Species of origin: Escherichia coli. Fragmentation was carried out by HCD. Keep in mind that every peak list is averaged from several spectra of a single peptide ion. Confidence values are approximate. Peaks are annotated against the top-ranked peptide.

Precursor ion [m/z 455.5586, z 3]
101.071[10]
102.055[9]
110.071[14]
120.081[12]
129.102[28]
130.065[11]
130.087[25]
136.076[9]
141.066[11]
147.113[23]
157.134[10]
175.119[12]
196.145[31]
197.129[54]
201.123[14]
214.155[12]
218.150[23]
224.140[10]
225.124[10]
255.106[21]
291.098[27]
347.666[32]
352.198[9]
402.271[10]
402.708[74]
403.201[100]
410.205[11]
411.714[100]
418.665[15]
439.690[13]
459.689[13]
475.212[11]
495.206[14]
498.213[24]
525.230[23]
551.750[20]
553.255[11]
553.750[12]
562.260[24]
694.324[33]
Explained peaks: y1 +K = 147.113 | y2 +A = 218.150 | y4 +AI = 402.271 | y10^2 = 562.260 | y1-H2O = 129.102 | y1-NH3 = 130.087 | y2-NH3 = 201.123 | y9-NH3^2 = 525.230 | y10-H2O^2 = 553.255 | y10-NH3^2 = 553.750 | b2-H2O = 224.140 | b2-NH3 = 225.124 | b4-H2O = 410.205 | a1 = 101.071 | a2 = 214.155 | imm E = 102.055
Call: QLGEDPWVAIAK with a potassium ion in place of a proton (+37.956 Da); the site is not settled (90%)
Protein match: Small ribosomal subunit protein bS1 (rpsA, P0AG67) | Organism: Escherichia coli